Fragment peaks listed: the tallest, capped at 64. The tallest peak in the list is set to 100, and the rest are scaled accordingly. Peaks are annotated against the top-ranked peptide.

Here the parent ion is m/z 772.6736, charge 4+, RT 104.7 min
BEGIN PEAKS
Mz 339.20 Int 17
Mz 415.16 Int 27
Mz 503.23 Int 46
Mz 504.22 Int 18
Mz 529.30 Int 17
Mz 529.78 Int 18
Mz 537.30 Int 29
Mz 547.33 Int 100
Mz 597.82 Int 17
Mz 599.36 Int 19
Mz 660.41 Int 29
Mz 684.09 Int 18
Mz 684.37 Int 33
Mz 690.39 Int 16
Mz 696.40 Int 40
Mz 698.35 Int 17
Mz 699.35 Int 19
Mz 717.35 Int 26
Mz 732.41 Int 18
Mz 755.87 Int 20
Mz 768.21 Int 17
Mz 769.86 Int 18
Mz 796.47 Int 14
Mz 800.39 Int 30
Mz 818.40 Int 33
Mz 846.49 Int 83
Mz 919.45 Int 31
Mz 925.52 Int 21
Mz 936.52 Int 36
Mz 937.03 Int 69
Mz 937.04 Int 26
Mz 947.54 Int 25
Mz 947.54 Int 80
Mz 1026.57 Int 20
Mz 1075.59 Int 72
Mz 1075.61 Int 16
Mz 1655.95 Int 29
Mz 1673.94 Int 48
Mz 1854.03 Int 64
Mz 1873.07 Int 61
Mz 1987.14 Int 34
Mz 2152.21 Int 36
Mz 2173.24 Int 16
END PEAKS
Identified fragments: 547.33: y5 | 660.41: y6 | 846.49: y7 | 947.54: y8 | 1075.59: y9 | 732.41: y12^2 | 1673.94: y14 | 936.52: y16^2 | 717.35: b7 | 818.40: b8 | 919.45: b9 | 529.30: y9-18^2 | 529.78: y9-17^2 | 1655.95: y14-18 | 1854.03: y16-18 | 2152.21: y19-17 | 503.23: b5-18 | 504.22: b5-17 | 699.35: b7-18 | 800.39: b8-18 | 339.20: int PIQ | 537.30: int PTPIQ | 684.37: int PTPIQF
Likeliest peptide: SNFTAPVTTPSIPTPIQFLQTWLPGFVK (90%)
Molecular formula: C148H223N33O39
Share of listed intensity explained: 60%
Cleavages seen: 11 of 27
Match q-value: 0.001
Protein match: Capsid and scaffold protein (A0A6M4B771)
Residues: 65-92

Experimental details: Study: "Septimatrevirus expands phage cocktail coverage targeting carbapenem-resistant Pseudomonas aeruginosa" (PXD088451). Protein cleavage by trypsin. The mass spectrometer used for acquisition was timsTOF HT.